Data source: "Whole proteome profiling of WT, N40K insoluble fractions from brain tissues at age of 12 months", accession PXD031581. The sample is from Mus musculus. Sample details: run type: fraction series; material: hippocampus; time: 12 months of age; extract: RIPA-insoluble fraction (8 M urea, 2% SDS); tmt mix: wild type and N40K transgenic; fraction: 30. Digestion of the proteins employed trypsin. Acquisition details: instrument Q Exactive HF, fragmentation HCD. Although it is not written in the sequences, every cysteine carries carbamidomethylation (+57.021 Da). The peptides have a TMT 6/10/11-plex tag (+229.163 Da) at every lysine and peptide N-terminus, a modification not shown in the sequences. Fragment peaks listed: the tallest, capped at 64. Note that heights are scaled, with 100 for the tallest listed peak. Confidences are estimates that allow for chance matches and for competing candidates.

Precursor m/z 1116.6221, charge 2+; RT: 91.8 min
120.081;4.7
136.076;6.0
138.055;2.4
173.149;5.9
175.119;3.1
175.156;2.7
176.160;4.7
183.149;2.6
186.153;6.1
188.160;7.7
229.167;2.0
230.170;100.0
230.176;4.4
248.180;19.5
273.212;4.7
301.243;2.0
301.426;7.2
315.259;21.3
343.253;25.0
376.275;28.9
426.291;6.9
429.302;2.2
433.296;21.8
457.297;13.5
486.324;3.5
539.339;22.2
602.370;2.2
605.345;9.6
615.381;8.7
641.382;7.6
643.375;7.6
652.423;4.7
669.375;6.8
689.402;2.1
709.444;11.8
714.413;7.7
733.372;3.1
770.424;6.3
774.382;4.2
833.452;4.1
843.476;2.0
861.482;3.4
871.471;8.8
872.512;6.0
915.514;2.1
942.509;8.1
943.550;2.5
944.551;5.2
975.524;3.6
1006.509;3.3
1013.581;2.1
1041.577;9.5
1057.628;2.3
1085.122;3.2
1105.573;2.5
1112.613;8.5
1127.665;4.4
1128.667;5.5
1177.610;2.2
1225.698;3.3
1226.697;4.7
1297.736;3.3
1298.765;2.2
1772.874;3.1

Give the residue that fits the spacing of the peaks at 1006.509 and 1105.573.
The two peaks differ by 99.064; this matches valine (V), residue mass 99.068.

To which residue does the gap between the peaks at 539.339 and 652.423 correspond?
The difference is 113.084, which corresponds to leucine or isoleucine (L/I), residue mass 113.084.

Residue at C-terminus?
That is lysine (K).

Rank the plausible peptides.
{"LM[Oxidation]NETTAVALAYGIYK": "98%"}

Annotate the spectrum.
y1 at 376.28; y2 at 539.34; y3 at 652.42; y4 at 709.44; y5 at 872.51; y6 at 943.55; y8 at 1127.67; b1 at 343.25; b4 at 733.37; b7 at 1006.51; b8 at 1105.57; b2-CH4SO at 426.29; b4-CH4SO at 669.38; b5-CH4SO at 770.42; b6-CH4SO at 871.47; b7-CH4SO at 942.51; b8-CH4SO at 1041.58; b9-CH4SO at 1112.61; b10-CH4SO at 1225.70; a1 at 315.26; immonium Y at 136.08; cleaved tag at 230.17; y8 iso1 at 1128.67; b10-CH4SO iso1 at 1226.70

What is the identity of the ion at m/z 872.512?
The signal at m/z 872.512 is annotated y5: the last 5 residues (YGIYK), charge 1+.

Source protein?
Heat shock 70 kDa protein 4L (Hspa4l, P48722), residues 170 to 185 (other genes whose proteins hold it: 1).